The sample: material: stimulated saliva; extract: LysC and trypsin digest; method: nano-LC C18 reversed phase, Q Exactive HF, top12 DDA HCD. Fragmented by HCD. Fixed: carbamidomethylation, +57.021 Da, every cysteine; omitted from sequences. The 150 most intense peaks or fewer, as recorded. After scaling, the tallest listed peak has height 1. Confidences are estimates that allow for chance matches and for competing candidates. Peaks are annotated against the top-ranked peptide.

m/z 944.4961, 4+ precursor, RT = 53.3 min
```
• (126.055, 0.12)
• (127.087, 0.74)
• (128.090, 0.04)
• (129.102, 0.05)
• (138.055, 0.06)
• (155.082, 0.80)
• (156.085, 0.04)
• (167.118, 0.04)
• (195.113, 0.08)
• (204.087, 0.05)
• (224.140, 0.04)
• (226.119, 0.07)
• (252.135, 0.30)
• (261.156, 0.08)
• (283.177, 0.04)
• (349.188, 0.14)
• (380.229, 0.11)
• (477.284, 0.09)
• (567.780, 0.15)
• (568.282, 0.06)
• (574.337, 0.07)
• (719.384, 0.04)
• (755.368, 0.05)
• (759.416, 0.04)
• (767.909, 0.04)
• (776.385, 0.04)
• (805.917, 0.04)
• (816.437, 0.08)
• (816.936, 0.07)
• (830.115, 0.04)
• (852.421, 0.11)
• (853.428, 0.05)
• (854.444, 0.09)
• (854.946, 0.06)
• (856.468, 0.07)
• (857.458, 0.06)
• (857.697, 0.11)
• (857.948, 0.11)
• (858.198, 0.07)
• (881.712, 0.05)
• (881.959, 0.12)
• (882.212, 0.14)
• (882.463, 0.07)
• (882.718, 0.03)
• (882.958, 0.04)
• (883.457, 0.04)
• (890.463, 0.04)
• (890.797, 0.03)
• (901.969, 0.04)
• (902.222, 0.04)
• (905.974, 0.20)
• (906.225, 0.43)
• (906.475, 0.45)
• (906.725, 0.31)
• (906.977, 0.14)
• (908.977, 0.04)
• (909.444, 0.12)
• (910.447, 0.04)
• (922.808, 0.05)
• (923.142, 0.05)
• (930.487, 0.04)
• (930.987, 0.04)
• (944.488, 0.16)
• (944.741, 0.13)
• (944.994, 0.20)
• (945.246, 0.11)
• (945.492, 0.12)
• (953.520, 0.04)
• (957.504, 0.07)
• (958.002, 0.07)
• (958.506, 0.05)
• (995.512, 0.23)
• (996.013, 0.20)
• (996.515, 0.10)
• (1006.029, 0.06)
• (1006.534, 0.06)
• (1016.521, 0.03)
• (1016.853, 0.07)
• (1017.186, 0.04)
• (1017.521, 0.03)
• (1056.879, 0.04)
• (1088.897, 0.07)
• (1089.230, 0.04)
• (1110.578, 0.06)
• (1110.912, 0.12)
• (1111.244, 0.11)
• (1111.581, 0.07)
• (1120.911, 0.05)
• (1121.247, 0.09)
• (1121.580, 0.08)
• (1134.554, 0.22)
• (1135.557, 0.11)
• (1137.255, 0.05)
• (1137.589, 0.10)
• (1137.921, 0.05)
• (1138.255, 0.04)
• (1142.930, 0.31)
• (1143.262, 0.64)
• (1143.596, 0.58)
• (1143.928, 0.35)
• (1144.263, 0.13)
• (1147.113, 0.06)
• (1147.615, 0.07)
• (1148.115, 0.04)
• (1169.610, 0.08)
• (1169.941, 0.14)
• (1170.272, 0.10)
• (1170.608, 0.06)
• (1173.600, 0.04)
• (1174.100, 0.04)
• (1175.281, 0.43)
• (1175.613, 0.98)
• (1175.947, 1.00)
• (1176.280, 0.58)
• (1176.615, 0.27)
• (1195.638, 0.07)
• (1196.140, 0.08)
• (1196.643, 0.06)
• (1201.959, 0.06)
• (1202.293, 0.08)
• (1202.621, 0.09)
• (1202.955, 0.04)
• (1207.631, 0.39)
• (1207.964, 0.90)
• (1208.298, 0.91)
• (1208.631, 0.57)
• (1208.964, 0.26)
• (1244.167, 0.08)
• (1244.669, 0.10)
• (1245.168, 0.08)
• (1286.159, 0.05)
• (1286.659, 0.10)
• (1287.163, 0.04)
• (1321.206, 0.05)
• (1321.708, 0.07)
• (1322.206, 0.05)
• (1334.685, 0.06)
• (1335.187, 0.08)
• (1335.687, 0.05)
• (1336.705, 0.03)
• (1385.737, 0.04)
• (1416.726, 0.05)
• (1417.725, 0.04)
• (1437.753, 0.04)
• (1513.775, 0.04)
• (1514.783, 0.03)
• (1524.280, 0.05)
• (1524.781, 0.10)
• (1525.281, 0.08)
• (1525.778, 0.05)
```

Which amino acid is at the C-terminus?
Lysine, i.e. K.

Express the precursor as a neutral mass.
3773.955 Da, i.e. (m/z − 1.00728) × 4.

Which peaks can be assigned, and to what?
m/z 261.156: y2
m/z 755.368: y7
m/z 852.421: y8
m/z 909.444: y9
m/z 1134.554: y11
m/z 567.780: y11^2
m/z 1416.726: y14
m/z 1513.775: y15
m/z 805.917: y16^2
m/z 854.444: y17^2
m/z 995.512: y20^2
m/z 1173.600: y24^2
m/z 1286.159: y26^2
m/z 1334.685: y27^2
m/z 1524.280: y31^2
m/z 1016.521: y31^3
m/z 1110.578: y34^3
m/z 1142.930: y35^3
m/z 1175.281: y36^3
m/z 881.712: y36^4
m/z 1207.631: y37^3
m/z 905.974: y37^4
m/z 155.082: b2
m/z 252.135: b3
m/z 349.188: b4
m/z 953.520: b10
m/z 1006.029: b21^2
m/z 1321.206: b28^2
m/z 129.102: y1-18
m/z 127.087: a2
m/z 224.140: a3
m/z 944.488: parent^4
m/z 167.118: int(PP-28)
m/z 195.113: int(PP)
m/z 226.119: int(PQ)
m/z 283.177: int(PGK)
m/z 380.229: int(PPGK)
m/z 477.284: int(PPPGK)
m/z 574.337: int(PPPPGK)
m/z 128.090: a2 M+1
m/z 156.085: b2 M+1
m/z 568.282: y11^2 M+1
m/z 853.428: y8 M+1
m/z 854.946: y17^2 M+1
m/z 881.959: y36^4 M+1
m/z 882.212: y36^4 M+2
m/z 882.463: y36^4 M+3
m/z 906.225: y37^4 M+1
m/z 906.475: y37^4 M+2
m/z 906.725: y37^4 M+3
m/z 910.447: y9 M+1
m/z 944.741: parent^4 M+1
m/z 944.994: parent^4 M+2
m/z 945.246: parent^4 M+3
m/z 996.013: y20^2 M+1
m/z 996.515: y20^2 M+2
m/z 1006.534: b21^2 M+1
m/z 1016.853: y31^3 M+1
m/z 1017.186: y31^3 M+2
m/z 1017.521: y31^3 M+3
m/z 1110.912: y34^3 M+1
m/z 1111.244: y34^3 M+2
m/z 1111.581: y34^3 M+3
m/z 1135.557: y11 M+1
m/z 1143.262: y35^3 M+1
m/z 1143.596: y35^3 M+2
m/z 1143.928: y35^3 M+3
m/z 1174.100: y24^2 M+1
m/z 1175.613: y36^3 M+1
m/z 1175.947: y36^3 M+2
m/z 1176.280: y36^3 M+3
m/z 1207.964: y37^3 M+1
m/z 1208.298: y37^3 M+2
m/z 1208.631: y37^3 M+3
m/z 1286.659: y26^2 M+1
m/z 1287.163: y26^2 M+2
m/z 1321.708: b28^2 M+1
m/z 1322.206: b28^2 M+2
m/z 1335.187: y27^2 M+1
m/z 1335.687: y27^2 M+2
m/z 1417.725: y14 M+1
m/z 1514.783: y15 M+1
m/z 1524.781: y31^2 M+1
m/z 1525.281: y31^2 M+2
m/z 1525.778: y31^2 M+3

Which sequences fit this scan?
GPPPPPGKPQGPPPQGGNKPQGPPPPGKPQGPPPQGDNK
P(correct): 99%
Could also be: nothing close